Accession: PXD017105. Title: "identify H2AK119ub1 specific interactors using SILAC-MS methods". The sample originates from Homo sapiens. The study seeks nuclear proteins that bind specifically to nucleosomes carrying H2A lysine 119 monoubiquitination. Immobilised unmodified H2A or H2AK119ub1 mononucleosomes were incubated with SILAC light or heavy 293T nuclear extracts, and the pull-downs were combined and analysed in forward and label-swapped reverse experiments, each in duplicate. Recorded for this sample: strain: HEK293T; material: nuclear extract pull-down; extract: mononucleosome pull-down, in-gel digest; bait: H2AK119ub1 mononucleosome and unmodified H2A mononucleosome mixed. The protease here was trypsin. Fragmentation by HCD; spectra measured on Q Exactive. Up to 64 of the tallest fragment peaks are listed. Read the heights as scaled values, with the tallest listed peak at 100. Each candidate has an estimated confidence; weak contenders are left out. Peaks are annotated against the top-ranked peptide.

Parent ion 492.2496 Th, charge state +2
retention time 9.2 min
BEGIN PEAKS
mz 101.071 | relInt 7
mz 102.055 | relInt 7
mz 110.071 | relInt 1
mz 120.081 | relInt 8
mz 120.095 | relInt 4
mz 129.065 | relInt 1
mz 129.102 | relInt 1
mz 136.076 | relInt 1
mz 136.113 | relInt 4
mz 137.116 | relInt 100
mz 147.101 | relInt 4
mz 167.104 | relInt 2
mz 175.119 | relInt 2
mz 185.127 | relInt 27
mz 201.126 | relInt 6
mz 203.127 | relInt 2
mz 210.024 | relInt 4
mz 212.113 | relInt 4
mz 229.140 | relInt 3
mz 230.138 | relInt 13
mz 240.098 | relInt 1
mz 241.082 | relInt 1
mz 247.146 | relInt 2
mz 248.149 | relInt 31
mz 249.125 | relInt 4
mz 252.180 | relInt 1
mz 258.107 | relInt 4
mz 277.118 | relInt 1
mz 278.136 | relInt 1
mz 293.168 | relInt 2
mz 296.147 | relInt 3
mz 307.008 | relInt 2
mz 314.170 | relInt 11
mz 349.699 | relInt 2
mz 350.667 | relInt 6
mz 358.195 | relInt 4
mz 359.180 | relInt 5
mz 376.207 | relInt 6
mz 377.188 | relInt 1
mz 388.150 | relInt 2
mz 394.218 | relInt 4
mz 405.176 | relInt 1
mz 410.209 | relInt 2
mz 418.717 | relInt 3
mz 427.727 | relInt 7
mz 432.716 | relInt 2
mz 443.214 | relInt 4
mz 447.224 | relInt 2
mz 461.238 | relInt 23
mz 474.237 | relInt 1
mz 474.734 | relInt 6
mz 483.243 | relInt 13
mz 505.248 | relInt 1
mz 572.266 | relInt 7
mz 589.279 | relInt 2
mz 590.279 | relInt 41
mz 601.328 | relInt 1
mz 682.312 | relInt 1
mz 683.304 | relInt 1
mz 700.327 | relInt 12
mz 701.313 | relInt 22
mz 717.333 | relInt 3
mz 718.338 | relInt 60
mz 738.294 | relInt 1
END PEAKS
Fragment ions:
| m/z | ion |
|---|---|
| 185.127 | y1 +R[+10.0083] |
| 314.170 | y2 +E |
| 461.238 | y3 +F |
| 590.279 | y4 +E |
| 718.338 | y5 +Q |
| 427.727 | y6++ +K[+8.0142] |
| 394.218 | b3 +EK[+8.0142]Q |
| 572.266 | y4-H2O |
| 700.327 | y5-H2O |
| 701.313 | y5-NH3 |
| 350.667 | y5-H2O++ |
| 248.149 | b2-H2O |
| 376.207 | b3-H2O |
| 377.188 | b3-NH3 |
| 505.248 | b4-H2O |
| 102.055 | a1 |
| 483.243 | precursor-H2O++ |
| 240.098 | int. QE-H2O |
| 249.125 | int. EF-CO |
| 258.107 | int. QE |
| 277.118 | int. EF |
| 405.176 | int. QEF |
| 101.071 | Imm-Q |
| 120.081 | Imm-F |
Leading candidate: EK[+8.0142]QEFER[+10.0083]
ID confidence: very strong, 99%
PTMs: a heavy SILAC label on K2 and a heavy SILAC label on R7; Calculated monoisotopic mass: 982.4839 Da; Precursor mass error: +0.8 ppm; Bonds covered: 6 of 6; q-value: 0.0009; Protein match: Nucleolar transcription factor 1 (UBTF, P17480); Location: 168-174; Precursor neutral mass: 982.485 Da